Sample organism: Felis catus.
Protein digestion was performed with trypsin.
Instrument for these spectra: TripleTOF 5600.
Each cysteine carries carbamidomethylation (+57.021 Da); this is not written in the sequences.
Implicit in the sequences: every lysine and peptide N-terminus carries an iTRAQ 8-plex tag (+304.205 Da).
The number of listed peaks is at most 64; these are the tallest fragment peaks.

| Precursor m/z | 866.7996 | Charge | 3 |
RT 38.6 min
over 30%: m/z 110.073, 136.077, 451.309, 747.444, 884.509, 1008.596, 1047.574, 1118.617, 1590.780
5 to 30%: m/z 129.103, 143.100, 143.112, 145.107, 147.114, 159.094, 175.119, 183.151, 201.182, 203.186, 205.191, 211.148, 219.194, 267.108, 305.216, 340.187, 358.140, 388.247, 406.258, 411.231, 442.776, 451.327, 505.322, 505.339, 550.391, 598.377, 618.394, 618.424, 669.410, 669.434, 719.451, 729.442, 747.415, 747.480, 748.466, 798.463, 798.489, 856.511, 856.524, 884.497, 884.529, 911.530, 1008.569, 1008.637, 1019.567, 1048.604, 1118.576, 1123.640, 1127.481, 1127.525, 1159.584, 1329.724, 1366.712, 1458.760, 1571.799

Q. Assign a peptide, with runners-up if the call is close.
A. TVLEHYALEDDPLEAFK
Match confidence: 99%
Next best: none found

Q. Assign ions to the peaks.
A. 110.07 Imm-H; 136.08 Imm-Y; 267.11 EH internal; 340.19 PLE internal; 406.26 b(1); 505.32 b(2); 598.38 y(2); 618.42 b(3); 669.43 y(3); 729.44 b(4)-H2O; 747.44 b(4); 798.46 y(4); 856.51 a(5); 884.51 b(5); 1008.60 y(6); 1047.57 b(6); 1118.62 b(7); 1123.64 y(7); 1590.78 b(11)

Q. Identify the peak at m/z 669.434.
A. m/z 669.434 is assigned as y(3), that is, the last 3 residues (AFK), charge 1+.

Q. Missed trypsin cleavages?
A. No site was missed.

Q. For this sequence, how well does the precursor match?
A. Compared with the calculated m/z (866.8019), the error amounts to -2.6 ppm.

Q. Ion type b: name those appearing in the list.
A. b1, b2, b3, b4, b5, b6, b7 and b11.